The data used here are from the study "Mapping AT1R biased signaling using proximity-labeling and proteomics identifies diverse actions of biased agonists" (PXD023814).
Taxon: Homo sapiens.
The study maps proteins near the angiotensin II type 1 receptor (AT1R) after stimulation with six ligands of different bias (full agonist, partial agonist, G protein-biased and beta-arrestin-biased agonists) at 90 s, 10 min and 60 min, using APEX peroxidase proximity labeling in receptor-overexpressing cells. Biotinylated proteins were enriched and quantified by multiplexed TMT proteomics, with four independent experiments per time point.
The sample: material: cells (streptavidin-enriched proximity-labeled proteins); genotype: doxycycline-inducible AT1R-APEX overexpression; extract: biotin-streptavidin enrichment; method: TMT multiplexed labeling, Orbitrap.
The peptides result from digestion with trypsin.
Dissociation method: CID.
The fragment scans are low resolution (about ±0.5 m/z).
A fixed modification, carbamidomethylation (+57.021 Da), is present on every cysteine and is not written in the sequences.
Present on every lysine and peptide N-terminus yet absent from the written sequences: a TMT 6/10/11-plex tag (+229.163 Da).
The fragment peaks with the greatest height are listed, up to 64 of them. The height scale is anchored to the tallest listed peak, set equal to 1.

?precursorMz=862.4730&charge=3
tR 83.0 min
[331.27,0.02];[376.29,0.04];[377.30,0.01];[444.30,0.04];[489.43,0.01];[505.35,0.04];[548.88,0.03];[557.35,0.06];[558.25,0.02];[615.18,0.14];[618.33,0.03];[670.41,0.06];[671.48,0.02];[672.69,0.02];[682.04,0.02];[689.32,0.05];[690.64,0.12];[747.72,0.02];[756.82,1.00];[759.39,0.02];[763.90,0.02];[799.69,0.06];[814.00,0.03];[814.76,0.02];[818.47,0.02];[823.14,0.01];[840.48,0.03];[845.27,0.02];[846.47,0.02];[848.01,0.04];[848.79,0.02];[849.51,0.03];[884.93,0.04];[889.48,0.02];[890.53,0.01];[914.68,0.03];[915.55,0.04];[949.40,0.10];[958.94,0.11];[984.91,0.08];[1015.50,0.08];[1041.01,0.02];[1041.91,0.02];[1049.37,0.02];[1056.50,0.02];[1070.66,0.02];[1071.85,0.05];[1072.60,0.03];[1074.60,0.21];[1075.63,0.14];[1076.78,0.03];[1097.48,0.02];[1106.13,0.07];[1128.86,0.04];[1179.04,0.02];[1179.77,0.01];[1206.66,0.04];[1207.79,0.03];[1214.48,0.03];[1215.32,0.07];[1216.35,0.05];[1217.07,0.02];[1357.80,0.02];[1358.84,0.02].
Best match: TILLSTTDPADFAVAEALEK and a sodium ion in place of a proton (+21.982 Da), position not fixed by the fragments (90%)
Protein: Afadin (AFDN, P55196)
Taxon: Homo sapiens
Annotated peaks:
m/z 376.29: y1+
m/z 505.35: y2+
m/z 618.33: y3+
m/z 689.32: y4+
m/z 818.47: y5+
m/z 889.48: y6+
m/z 1206.66: y9+
m/z 756.82: y12++
m/z 814.00: y13++
m/z 958.94: y16++
m/z 1015.50: y17++
m/z 444.30: b2+
m/z 557.35: b3+
m/z 670.41: b4+
m/z 1074.60: b8+
m/z 690.64: b11++
m/z 763.90: b12++
m/z 984.91: b17++
m/z 1041.01: b18++
m/z 949.40: y16-H2O++ or b16++
m/z 377.30: y1+ iso1
m/z 558.25: b3+ iso1
m/z 890.53: y6+ iso1
m/z 1075.63: b8+ iso1
m/z 1207.79: y9+ iso1